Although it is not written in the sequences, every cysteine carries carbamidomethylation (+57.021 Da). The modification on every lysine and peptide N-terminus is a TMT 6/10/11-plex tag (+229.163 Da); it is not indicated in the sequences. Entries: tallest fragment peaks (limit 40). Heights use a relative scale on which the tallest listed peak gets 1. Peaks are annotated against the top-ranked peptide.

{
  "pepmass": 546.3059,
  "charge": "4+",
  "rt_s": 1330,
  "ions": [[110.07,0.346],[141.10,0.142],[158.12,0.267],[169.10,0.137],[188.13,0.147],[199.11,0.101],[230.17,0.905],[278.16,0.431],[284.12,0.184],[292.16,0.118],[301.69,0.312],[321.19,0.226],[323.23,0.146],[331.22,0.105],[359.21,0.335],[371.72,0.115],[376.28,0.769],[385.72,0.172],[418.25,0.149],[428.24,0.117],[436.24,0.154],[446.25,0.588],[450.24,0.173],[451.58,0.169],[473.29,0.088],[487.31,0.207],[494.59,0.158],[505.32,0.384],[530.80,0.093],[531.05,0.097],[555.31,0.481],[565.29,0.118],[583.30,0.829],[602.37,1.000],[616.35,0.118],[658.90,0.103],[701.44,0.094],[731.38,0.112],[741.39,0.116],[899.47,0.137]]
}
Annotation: 376.28: y1 +K, 505.32: y2 +E, 602.37: y3 +P, 301.69: y3^2, 701.44: y4 +V, 658.90: y7^2 +KEE, 359.21: b1 +E, 446.25: b2 +S, 583.30: b3 +H, 292.16: b3^2, 451.58: b8^3, 741.39: b9^2 +E, 494.59: b9^3, 487.31: y2-H2O, 428.24: b2-H2O, 565.29: b3-H2O, 331.22: a1, 418.25: a2, 555.31: a3, 141.10: int. PA-CO, 169.10: int. PA, 284.12: int. PAD, 473.29: int. DK, 616.35: int. KEE, 731.38: int. DKEE, 899.47: int. PADKEE, 110.07: immonium H, 230.17: cleaved tag
Possible peptides:
1. ESHPADKEEVPEK, probability 99%
Theoretical neutral mass: 2181.1886 Da
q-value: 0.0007
From protein: DnaJ homolog subfamily C member 16 (Dnajc16, Q80TN4)
Location: 565-577
Precursor neutral mass: 2181.194 Da
Residues whose order the peaks leave open: P4-D6, K7-E8

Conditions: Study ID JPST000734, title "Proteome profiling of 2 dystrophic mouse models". This sample is of Mus musculus origin. Conditions of this sample: strain: C57BL/6 background; material: tibialis anterior muscle; health: mixed: healthy and Duchenne muscular dystrophy models; time: 16 weeks of age; multiplexed genotypes: wild type, mdx, mdx52 (3 mice each); fraction: IEF fraction 55. The digest was prepared with trypsin. Acquisition: HCD on Q Exactive.